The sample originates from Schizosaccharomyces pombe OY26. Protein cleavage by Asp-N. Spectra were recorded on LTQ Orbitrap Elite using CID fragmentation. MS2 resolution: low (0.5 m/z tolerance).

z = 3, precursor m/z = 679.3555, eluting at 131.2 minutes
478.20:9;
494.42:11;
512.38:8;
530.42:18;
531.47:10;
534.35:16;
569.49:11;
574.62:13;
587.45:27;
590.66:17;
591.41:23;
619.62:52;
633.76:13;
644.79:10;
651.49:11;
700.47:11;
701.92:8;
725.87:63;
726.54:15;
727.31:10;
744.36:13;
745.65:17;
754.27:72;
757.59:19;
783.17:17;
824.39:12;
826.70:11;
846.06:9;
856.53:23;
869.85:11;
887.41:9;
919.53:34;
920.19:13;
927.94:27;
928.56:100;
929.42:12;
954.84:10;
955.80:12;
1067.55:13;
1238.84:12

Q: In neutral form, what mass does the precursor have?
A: 2035.045 Da, found by subtracting 1.00728 from the m/z and multiplying the difference by 3.

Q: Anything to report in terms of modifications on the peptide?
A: The answer is yes: acetylation on the N-terminus.

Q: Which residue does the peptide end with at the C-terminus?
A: Tyrosine, symbol Y.

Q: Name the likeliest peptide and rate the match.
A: (ac)-MNKQAEPILLGVIGGSGFY [99%]

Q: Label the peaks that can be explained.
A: {"y5-H2O": 512.38, "y5": 530.42, "b9++": 534.35, "y6": 587.45, "b11++": 619.62, "y7": 700.47, "b13++": 725.87, "b6": 744.36, "b14++": 754.27, "b7-NH3": 824.39, "y9": 856.53, "b18++": 927.94, "b9": 1067.55}

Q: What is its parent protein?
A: S-methyl-5'-thioadenosine phosphorylase (SPAC16C9.02c, Q09816), residues 1 to 19.

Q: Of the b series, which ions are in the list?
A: b6, b9, b11, b13, b14 and b18.

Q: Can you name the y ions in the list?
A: y5, y6, y7 and y9.